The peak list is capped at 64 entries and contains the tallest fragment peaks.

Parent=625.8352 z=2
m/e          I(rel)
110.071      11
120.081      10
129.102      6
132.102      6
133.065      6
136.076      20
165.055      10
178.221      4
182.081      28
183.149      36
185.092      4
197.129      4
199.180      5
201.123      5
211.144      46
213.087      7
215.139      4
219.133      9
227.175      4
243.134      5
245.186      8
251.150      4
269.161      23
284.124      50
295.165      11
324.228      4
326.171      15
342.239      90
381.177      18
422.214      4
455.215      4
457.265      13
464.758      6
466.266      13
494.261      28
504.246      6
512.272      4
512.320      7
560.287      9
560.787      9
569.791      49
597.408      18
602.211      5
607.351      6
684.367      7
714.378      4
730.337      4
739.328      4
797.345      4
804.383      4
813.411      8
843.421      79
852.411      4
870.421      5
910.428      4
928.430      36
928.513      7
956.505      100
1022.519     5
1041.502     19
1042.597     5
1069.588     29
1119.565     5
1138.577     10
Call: LTERDVELLY - almost certain, 99%
Modified residues: none | Elemental formula: C56H91N13O19 | Calculated mass: 1249.6554 Da | Error: +0.3 ppm | Organism: Homo sapiens | Measured neutral mass: 1249.656 Da
Fragment matches:
Imm-Y	136.076
y1	182.081
b2-H2O	197.129
b2	215.139
y2	295.165
b3-H2O	326.171
b7 2+	422.214
y9-H2O 2+	560.287
y9-H2O 2+ 13C	560.787
b6	714.378
b7	843.421
a8	928.513
b8	956.505
b9	1069.588
y9-H2O	1119.565
Likely also present: LPIDESNTIHL/2 at m/z 626.33, with y1 132.102, b2 211.144, y2 269.161, b3 324.228, y6 684.367, y7 813.411, b8 870.421, y10 1138.577

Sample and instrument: Sample organism: Homo sapiens. Recorded for this sample: extract: HLA-I bound peptides (immunoprecipitation). A protease was not used on the sample before the peptides were measured. For these measurements the instrument was Orbitrap Fusion Lumos and fragmentation was done by HCD.